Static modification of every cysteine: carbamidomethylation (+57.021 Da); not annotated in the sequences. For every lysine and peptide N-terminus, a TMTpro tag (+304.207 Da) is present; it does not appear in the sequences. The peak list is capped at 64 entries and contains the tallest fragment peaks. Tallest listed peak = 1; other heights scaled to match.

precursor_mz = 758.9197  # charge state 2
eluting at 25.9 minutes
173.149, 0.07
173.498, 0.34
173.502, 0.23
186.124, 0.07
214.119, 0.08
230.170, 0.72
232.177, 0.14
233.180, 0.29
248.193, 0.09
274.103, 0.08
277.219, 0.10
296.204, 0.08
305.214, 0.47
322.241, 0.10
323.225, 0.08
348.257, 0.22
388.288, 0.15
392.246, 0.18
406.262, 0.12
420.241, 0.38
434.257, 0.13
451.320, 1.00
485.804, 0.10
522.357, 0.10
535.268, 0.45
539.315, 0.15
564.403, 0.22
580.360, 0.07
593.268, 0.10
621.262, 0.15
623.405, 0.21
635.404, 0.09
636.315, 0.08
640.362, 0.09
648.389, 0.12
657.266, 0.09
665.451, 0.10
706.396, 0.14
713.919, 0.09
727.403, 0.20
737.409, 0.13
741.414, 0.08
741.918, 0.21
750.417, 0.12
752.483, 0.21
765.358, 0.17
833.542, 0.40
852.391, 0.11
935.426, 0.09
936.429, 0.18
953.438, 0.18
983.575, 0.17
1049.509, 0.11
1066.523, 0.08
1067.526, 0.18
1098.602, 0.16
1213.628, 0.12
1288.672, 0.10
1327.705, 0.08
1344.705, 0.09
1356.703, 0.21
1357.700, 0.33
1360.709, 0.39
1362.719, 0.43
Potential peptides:
* DDTESTLK, probability 99%
Modifications: only the fixed ones
Elemental formula: C52[13C]14H111N11[15N]4O24
Intensity explained: 31%
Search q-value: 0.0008
Observed mass: 1515.825 Da
Fragment ions: {"y1+ +K": 451.320, "y2+ +L": 564.403, "y3+ +T": 665.451, "y4+ +S": 752.483, "b1+ +D": 420.241, "b2+ +D": 535.268, "b3+ +T": 636.315, "b4+ +E": 765.358, "b5+ +S": 852.391, "b6+ +T": 953.438, "b7+ +L": 1066.523, "b6-H2O+": 935.426, "a1+": 392.246, "tag ion": 305.214}

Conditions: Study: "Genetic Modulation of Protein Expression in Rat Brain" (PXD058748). Sample origin: Rattus norvegicus. Experimental condition: material: whole brain. The protease here was trypsin. Acquired on Orbitrap Fusion with HCD.